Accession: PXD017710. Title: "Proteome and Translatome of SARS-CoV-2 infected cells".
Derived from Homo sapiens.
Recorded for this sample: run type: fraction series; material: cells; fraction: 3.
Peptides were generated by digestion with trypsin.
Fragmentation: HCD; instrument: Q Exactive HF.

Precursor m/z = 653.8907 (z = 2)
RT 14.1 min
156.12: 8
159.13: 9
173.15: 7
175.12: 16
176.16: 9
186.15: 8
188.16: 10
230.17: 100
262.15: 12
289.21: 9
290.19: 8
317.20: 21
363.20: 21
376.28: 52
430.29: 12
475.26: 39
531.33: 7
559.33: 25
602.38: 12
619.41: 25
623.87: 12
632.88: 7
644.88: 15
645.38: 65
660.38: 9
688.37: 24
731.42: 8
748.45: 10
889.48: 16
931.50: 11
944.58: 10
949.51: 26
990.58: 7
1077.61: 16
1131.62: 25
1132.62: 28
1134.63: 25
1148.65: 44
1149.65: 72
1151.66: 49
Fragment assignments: y1 +K(tmt) at 376.28, y3 +SR at 619.41, y4 +E at 748.45, y6 +LE at 990.58, b1 +(tmt)-S at 317.20, b2 +L at 430.29, b3 +E at 559.33, b4 +E at 688.37, b6 +SR at 931.50, y3-NH3 at 602.38, y4-NH3 at 731.42, a1 at 289.21, a3 at 531.33, a4 at 660.38, precursor-H2O 2+ at 644.88, precursor-NH3 2+ at 645.38, cleaved tag at 230.17
Proposed sequence: (tmt)-SLEESRK(tmt)
Conf.: 95%
Not ruled out: none
Theoretical neutral mass: 1305.7658 Da
Precursor error: +0.8 ppm
Cleavages seen: 5 of 6
Protein match: Glutathione S-transferase A2 (GSTA2, P09210)
Observed mass: 1305.767 Da